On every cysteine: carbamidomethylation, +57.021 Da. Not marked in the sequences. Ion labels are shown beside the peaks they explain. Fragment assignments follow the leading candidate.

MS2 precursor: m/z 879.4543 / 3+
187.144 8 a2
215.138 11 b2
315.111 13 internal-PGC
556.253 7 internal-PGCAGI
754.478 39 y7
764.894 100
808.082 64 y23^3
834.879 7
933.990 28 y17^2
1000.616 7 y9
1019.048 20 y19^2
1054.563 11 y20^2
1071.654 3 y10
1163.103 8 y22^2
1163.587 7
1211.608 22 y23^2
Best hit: ITPGCAGIWSDAHAQAFVPVVQAIK - 0.90
Modified residues: only the fixed ones; Formula: C120H186N32O33S; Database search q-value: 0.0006; Protein: XenA (xenA, Q88NF7); Residues: 66-90; Observed mass: 2635.341 Da; Stretches of unproven order: I1-T2, G4-C5, G7-I8, W9-Q15, F17-V18, P19-K25

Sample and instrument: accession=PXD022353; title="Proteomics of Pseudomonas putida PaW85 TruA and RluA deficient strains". Species of origin: Pseudomonas putida KT2440. Experimental condition: strain: PaW85 (KT2440 isogenic); material: whole cells; genotype: rluA deletion; medium: M9 glucose + casamino acids; time: mid-log phase. Proteolysis was carried out with trypsin. Acquired on LTQ Orbitrap XL.